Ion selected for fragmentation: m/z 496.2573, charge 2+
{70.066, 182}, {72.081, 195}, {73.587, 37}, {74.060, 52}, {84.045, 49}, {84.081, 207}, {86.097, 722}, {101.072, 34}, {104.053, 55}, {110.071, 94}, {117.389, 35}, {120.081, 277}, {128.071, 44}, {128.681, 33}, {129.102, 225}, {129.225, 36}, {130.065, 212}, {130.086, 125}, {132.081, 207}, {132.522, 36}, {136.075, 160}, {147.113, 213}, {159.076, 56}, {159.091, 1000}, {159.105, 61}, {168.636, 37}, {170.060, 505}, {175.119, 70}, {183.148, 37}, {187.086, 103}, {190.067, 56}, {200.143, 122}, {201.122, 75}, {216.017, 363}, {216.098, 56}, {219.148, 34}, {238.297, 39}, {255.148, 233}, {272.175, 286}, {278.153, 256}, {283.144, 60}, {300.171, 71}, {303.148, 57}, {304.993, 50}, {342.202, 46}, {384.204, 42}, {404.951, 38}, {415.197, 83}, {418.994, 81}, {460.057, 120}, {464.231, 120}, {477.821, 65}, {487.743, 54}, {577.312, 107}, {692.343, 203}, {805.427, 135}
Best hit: WLDLWMK, probability 99%
Monoisotopic mass: 990.4997 Da
Mass error: +0.3 ppm
Explained intensity: 49%
Cleavages seen: 6 of 6
Neutral mass: 990.500 Da
Residues whose order the peaks leave open: none
Labelled peaks: 147.113 is y1 | 278.153 is y2 | 464.231 is y3 | 577.312 is y4 | 692.343 is y5 | 805.427 is y6 | 300.171 is b2 | 415.197 is b3 | 129.102 is y1-H2O | 130.086 is y1-NH3 | 272.175 is a2 | 487.743 is prec-NH3²⁺ | 342.202 is LDL internal | 84.081 is imm. K-NH3 | 86.097 is imm. L/I | 104.053 is imm. M | 159.091 is imm. W

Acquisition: The proteins underwent trypsin digestion. The instrument in this experiment was Q Exactive HF-X; ions were fragmented by HCD.